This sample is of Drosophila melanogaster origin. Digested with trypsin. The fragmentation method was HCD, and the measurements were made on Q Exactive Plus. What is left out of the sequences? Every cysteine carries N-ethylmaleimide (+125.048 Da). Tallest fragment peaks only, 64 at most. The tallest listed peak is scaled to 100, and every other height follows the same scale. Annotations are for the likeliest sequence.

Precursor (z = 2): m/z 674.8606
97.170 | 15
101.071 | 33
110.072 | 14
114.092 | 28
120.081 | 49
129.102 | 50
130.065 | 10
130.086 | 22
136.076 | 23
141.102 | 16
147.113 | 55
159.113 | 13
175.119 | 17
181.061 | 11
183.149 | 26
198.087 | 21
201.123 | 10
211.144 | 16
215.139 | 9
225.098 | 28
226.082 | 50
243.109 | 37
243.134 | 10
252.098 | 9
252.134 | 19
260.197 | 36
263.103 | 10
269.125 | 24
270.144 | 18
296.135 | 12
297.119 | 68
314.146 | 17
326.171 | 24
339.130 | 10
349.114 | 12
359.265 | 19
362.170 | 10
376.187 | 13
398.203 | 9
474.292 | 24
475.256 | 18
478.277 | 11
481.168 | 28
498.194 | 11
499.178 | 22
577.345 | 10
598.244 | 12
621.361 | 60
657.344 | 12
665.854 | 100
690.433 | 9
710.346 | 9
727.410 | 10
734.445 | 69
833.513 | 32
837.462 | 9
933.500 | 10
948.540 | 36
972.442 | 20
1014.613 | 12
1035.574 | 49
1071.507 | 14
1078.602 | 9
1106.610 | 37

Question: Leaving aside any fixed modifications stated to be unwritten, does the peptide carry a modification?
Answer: No modifications to list.

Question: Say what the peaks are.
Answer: a1 (101.071), immonium F (120.081), y1-H2O (129.102), y1-NH3 (130.086), y1 (147.113), b2-H2O (225.098), b2-NH3 (226.082), b2 (243.109), y2 (260.197), int(FD) (263.103), b3-H2O (296.135), b3-NH3 (297.119), b3 (314.146), y3 (359.265), int(FDV) (362.170), int(IFD) (376.187), y4 (474.292), int(DVIF) (475.256), b5-H2O (498.194), b5-NH3 (499.178), b6-NH3 (598.244), y5 (621.361), parent-H2O++ (665.854), b7-H2O (710.346), y6 (734.445), y7 (833.513), y8 (948.540), b9-H2O (972.442), y9 (1035.574), b10-H2O (1071.507), y10 (1106.610)

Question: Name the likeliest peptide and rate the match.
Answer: QNASDVIFDVLK
Match confidence: almost certain, 99%
Not ruled out: n/a

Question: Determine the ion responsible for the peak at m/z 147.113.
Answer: m/z 147.113, ion y1, the last residue (K), charge 1+.